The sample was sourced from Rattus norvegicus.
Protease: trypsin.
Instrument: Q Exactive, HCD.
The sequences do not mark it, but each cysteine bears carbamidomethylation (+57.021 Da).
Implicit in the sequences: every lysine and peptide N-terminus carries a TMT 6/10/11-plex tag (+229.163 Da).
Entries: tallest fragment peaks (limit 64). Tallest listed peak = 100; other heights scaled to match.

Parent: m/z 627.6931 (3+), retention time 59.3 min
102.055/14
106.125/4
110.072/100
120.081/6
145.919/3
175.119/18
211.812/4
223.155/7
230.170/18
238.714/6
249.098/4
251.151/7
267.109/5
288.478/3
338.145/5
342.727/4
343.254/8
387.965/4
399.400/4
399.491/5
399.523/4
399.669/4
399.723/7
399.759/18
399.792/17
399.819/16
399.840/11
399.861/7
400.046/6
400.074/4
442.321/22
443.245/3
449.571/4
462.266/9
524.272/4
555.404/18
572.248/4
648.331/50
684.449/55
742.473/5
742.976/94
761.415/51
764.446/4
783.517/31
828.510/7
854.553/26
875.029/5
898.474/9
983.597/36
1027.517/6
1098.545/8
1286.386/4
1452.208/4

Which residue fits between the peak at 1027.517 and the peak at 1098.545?
Observed 71.028, residue mass 71.037, matched to alanine (A).

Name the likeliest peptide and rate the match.
LVLEVAQ[Deamidated]HLGESTVR
Reliability: 99%

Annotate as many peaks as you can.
{"y1 +R": 175.119, "y4 +STV": 462.266, "y6 +GE": 648.331, "y7 +L": 761.415, "y8 +H": 898.474, "y9 +Q[Deamidated]": 1027.517, "y10 +A": 1098.545, "b1 +L": 343.254, "b2 +V": 442.321, "b3 +L": 555.404, "b4 +E": 684.449, "b5 +V": 783.517, "b6 +A": 854.553, "b7 +Q[Deamidated]": 983.597, "internal HL-CO": 223.155, "internal HL": 251.151, "internal Q[Deamidated]H": 267.109, "internal AQ[Deamidated]H": 338.145, "Imm-E": 102.055, "Imm-H": 110.072, "tag ion": 230.170}